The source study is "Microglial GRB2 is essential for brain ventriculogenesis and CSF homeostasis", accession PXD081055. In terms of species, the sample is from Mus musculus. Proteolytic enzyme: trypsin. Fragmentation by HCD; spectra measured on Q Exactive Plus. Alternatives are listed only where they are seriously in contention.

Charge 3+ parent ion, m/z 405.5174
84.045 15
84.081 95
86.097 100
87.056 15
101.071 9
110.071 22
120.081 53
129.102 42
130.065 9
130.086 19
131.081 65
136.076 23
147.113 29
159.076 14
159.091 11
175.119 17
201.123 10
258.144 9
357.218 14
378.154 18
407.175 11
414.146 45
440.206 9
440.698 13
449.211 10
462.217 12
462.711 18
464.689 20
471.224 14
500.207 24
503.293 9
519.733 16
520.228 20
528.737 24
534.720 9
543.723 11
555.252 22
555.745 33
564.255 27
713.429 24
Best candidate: SADTLWDIQK with a calcium ion in place of two protons (+37.947 Da) (unlocalised) (0.40)
Neutral mass: 1213.530 Da
Peak identities:
- 147.113: y1
- 471.224: y7++
- 528.737: y8++
- 564.255: y9++
- 159.076: b2
- 129.102: y1-H2O
- 130.086: y1-NH3
- 258.144: y2-NH3
- 462.217: y7-H2O++
- 462.711: y7-NH3++
- 519.733: y8-H2O++
- 520.228: y8-NH3++
- 555.252: y9-H2O++
- 555.745: y9-NH3++
- 131.081: a2
- 84.045: immonium Q-NH3
- 84.081: immonium K-NH3
- 86.097: immonium L/I
- 101.071: immonium Q
- 159.091: immonium W